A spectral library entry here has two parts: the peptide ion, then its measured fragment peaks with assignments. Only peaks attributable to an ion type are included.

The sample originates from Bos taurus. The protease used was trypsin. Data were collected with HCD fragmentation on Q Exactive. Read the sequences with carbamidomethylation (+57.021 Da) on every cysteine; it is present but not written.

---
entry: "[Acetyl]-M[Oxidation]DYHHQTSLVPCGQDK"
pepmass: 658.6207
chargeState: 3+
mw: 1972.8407
data:
- [147.113, 26, "y1"]
- [190.053, 11, "b1"]
- [352.655, 28, "y6^2"]
- [447.222, 5, "y4"]
- [486.188, 12, "b7^2"]
- [520.698, 28, "b8-18^2"]
- [529.704, 31, "b8^2"]
- [577.237, 25, "b9-18^2"]
- [607.254, 8, "y5"]
- [626.774, 8, "b10-18^2"]
- [704.303, 100, "y6"]
- [803.374, 15, "y7"]
- [1171.486, 6, "b9"]
Confidence in the match: near certain

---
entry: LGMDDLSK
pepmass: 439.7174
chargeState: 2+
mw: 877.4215
data:
- [143.118, 19, "a2"]
- [147.113, 37, "y1"]
- [171.113, 19, "b2"]
- [234.145, 17, "y2"]
- [347.228, 14, "y3"]
- [462.252, 9, "y4"]
- [577.281, 18, "y5"]
- [708.330, 21, "y6"]
- [765.344, 100, "y7"]
Confidence in the match: near certain

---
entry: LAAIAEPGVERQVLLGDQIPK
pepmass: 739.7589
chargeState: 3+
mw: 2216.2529
data:
- [147.112, 33, "y1"]
- [157.134, 29, "a2"]
- [185.128, 40, "b2"]
- [226.154, 22, "y2-18"]
- [244.165, 100, "y2"]
- [256.165, 48, "b3"]
- [314.171, 6, "int IAE"]
- [320.171, 10, "y6-18^2"]
- [327.203, 13, "int AAIA"]
- [341.252, 10, "a4"]
- [357.250, 12, "y3"]
- [369.252, 5, "b4"]
- [485.309, 8, "y4"]
- [657.351, 6, "y6"]
- [770.447, 6, "y7"]
- [824.979, 46, "y15^2"]
- [889.490, 16, "y16^2"]
- [925.014, 49, "y17^2"]
- [981.551, 17, "y18^2"]
- [1017.077, 15, "y19^2"]
Confidence in the match: near certain

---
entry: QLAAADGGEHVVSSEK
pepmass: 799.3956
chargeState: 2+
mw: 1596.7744
data:
- [147.113, 6, "y1"]
- [214.155, 22, "a2"]
- [224.140, 6, "b2-18"]
- [225.124, 4, "b2-17"]
- [242.150, 22, "b2"]
- [258.110, 4, "int AAD"]
- [258.144, 4, "y2-18"]
- [276.155, 2, "y2"]
- [295.178, 6, "b3-18"]
- [296.160, 18, "b3-17"]
- [313.188, 15, "b3"]
- [363.187, 4, "y3"]
- [366.214, 6, "b4-18"]
- [367.197, 16, "b4-17"]
- [384.226, 6, "b4"]
- [438.236, 4, "b5-17"]
- [450.220, 16, "y4"]
- [455.260, 3, "b5"]
- [514.757, 6, "y10^2"]
- [549.288, 16, "y5"]
- [552.279, 5, "b6-18"]
- [607.785, 5, "y12^2"]
- [643.305, 8, "y13^2"]
- [648.355, 5, "y6"]
- [678.823, 15, "y14^2"]
- [735.365, 9, "y15^2"]
- [785.409, 10, "y7"]
- [790.390, 49, "precursor-18^2"]
- [790.886, 100, "precursor-17^2"]
- [933.409, 4, "b10-17"]
- [971.485, 5, "y9"]
- [1028.501, 22, "y10"]
- [1032.479, 4, "b11-17"]
- [1130.549, 3, "b12-18"]
- [1131.543, 7, "b12-17"]
- [1143.534, 24, "y11"]
- [1148.583, 3, "b12"]
- [1214.564, 24, "y12"]
- [1285.606, 20, "y13"]
- [1356.642, 26, "y14"]
Confidence in the match: near certain